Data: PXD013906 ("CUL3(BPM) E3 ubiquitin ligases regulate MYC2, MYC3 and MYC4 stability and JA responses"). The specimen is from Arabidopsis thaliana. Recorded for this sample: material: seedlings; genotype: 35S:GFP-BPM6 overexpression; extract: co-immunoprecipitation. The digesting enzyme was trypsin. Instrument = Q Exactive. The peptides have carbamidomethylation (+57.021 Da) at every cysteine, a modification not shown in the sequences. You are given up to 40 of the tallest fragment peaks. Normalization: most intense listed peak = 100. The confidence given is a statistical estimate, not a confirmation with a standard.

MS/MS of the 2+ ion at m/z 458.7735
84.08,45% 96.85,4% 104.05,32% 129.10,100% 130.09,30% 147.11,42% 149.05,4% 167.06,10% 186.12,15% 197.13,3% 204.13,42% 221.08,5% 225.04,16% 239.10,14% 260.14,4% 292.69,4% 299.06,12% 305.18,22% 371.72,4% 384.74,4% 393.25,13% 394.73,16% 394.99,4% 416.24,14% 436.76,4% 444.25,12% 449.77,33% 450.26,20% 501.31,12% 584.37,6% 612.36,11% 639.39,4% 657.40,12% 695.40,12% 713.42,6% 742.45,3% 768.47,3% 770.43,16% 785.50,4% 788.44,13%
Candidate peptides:
  MKRPVTGK (confidence 99%)
Elemental formula: C39H73N13O10S
Calculated mass: 915.5324 Da
Share of listed intensity explained: 80%
Bonds covered: 6 of 7
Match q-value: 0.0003
Taxon: Arabidopsis thaliana
Precursor neutral mass: 915.532 Da
Stretches of unproven order: P4-V5
Matched peaks: 84.08 -> immonium K-NH3, 104.05 -> immonium M, 129.10 -> y1-H2O+, 130.09 -> y1-NH3+, 147.11 -> y1+, 186.12 -> y2-H2O+, 197.13 -> internal PV, 204.13 -> y2+, 260.14 -> b2+, 305.18 -> y3+, 384.74 -> y7-NH3++, 393.25 -> y7++, 416.24 -> b3+, 449.77 -> prec-H2O++, 450.26 -> prec-NH3++, 501.31 -> y5+, 584.37 -> a5+, 612.36 -> b5+, 639.39 -> y6-H2O+, 657.40 -> y6+, 695.40 -> b6-H2O+, 713.42 -> b6+, 768.47 -> y7-NH3+, 770.43 -> b7+, 785.50 -> y7+